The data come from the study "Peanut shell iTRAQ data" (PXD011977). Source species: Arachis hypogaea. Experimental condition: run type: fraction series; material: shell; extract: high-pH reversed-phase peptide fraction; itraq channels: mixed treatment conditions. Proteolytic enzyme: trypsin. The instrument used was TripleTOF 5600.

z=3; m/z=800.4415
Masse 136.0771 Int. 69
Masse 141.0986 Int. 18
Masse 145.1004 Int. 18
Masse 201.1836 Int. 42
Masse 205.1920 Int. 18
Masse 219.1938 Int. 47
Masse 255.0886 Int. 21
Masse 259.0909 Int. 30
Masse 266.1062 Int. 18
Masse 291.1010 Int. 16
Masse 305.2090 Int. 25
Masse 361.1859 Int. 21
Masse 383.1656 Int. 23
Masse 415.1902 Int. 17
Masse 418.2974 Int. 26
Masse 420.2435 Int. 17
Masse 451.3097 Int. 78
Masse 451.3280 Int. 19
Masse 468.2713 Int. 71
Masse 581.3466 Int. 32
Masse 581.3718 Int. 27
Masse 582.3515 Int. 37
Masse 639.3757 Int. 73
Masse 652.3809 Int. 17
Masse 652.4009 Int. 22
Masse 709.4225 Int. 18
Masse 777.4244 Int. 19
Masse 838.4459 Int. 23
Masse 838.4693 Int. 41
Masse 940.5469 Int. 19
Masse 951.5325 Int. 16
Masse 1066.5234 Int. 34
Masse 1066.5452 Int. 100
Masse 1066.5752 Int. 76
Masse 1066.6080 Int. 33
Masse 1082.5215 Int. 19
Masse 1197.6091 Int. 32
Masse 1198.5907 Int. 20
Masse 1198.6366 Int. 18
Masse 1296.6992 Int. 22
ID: (+304.21)-YIAGELDMVYTSLGMK(+304.21), 99%
Modifications: an iTRAQ 8-plex tag on the N-terminus and an iTRAQ 8-plex tag on K16
Monoisotopic mass: 2398.2738 Da
Error: +12.0 ppm
Matched intensity: 48%
Cleavages seen: 13 of 15
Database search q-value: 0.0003
Order not shown by the fragments: I2-A3, S12-L13
Ion assignments: y(1) = 451.3097, y(2) = 582.3515, y(3) = 639.3757, y(5)++ = 420.2435, y(6) = 940.5469, b(1) = 468.2713, b(3) = 652.4009, b(4) = 709.4225, b(5) = 838.4693, b(6) = 951.5325, b(7) = 1066.5752, b(8) = 1197.6091, b(9) = 1296.6992, imm(Y) = 136.0771, intact tag = 305.2090